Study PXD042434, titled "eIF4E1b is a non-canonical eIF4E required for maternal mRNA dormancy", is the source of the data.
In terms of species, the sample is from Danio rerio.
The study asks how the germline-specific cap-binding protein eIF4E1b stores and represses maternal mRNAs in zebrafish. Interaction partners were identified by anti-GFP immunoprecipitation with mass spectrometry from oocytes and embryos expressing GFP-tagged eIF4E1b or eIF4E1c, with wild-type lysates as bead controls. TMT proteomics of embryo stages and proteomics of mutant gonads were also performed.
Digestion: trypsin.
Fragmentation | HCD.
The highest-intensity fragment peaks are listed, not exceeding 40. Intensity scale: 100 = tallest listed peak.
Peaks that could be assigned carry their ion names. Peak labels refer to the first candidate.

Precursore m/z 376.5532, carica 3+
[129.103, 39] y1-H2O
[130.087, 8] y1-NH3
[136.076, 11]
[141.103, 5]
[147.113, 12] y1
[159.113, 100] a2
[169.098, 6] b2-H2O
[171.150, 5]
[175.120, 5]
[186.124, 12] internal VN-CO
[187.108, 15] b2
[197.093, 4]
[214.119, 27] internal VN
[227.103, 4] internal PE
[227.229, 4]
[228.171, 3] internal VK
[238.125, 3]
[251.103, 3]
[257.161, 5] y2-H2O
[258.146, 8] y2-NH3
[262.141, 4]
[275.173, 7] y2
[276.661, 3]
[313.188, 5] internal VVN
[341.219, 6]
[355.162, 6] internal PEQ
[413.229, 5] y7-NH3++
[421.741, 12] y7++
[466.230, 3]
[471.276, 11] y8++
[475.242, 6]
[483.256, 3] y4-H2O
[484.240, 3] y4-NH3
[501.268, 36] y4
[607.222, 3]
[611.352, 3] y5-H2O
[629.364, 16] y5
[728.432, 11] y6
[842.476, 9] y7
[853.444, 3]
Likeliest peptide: SVVNVKPEQK
Chance of being right: 99%
Not ruled out: -
Mods: none; Monoisotopic mass: 1126.6346 Da; Bonds covered: 7 of 9; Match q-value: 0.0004; Neutral mass: 1126.638 Da